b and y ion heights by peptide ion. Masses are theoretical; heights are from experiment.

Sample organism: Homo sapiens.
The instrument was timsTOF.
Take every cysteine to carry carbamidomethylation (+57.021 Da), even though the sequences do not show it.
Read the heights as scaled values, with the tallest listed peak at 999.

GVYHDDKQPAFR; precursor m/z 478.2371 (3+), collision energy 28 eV
322.187 264 y2
393.224 152 y3
490.277 999 y4
556.262 235 b10++
557.275 543 y9++
618.336 127 y5
687.273 206 b6
688.341 103 y11++
746.431 240 y6
815.368 230 b7
976.485 206 y8

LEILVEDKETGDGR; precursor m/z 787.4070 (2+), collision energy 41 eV
356.218 838 b3
568.370 838 b5
634.279 999 y6
697.413 323 b6
762.374 999 y7
1006.444 382 y9
1105.512 529 y10
1218.596 867 y11
1331.680 749 y12

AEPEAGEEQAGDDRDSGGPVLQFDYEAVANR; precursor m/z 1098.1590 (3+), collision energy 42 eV
298.140 622 b3
360.199 586 y3
427.182 543 b4
498.219 478 b5
530.305 224 y5
606.786 434 y10++
659.347 572 y6
684.284 253 b7
789.899 666 y14++
813.326 376 b8
941.385 138 b9
984.414 427 b20++
1040.956 398 b21++
1084.506 304 y9
1104.986 999 b22++
1176.546 427 y22++
1178.520 963 b23++
1212.564 130 y10
1240.575 253 y23++
1433.647 673 y27++
1502.658 253 b29++
1546.695 369 y29++

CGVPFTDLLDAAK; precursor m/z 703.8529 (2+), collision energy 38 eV
289.187 999 y3
317.128 445 b3
404.214 453 y4
414.181 593 b4
517.298 460 y5
630.382 765 y6
745.409 601 y7
846.457 328 y8
993.525 297 y9
1090.578 601 y10

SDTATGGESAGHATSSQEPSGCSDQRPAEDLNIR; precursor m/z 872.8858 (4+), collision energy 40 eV
304.114 805 b3
375.151 575 b4
476.199 331 b5
515.330 460 y4
533.220 302 b6
606.328 747 y10++
622.263 783 b14++
709.295 489 b16++
773.324 453 b17++
806.316 93 b9
837.846 489 b18++
859.400 496 y15++
877.353 208 b10
907.926 999 y16++
927.489 216 y8
958.399 223 b21++
1036.477 597 y18++
1123.509 446 y20++
1174.033 158 y21++
1209.551 316 y22++
1243.519 295 b14

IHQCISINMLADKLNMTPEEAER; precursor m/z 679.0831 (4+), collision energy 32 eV
304.162 477 y2
370.181 935 b6++
375.199 293 y3
483.745 999 b8++
539.240 394 b4
633.284 367 y5
652.324 623 b5
730.337 614 y6
739.356 220 b6
752.359 495 y13++
808.901 504 y14++
819.429 376 b14++
831.384 687 y7
931.443 715 y16++
941.970 917 b16++
966.483 431 b8
992.494 742 b17++
1097.523 440 b9

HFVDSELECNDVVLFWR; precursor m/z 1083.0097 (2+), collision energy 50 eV
384.203 258 b3
499.230 281 b4
508.267 999 y3
621.351 70 y4
715.305 70 b6
720.419 523 y5
819.488 219 y6
828.389 343 b7
1048.557 156 y8

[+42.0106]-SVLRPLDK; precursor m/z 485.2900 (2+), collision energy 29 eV
262.140 271 y2
375.224 258 y3
472.277 345 y4
498.303 361 b4
595.356 283 b5
628.378 227 y5
708.440 473 b6
741.462 545 y6
823.467 999 b7
840.530 258 y7

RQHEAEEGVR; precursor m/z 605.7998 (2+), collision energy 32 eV
422.226 574 b3
660.331 823 y6
880.391 222 b7
926.433 999 y8
937.412 416 b8
1036.481 638 b9
1054.491 629 y9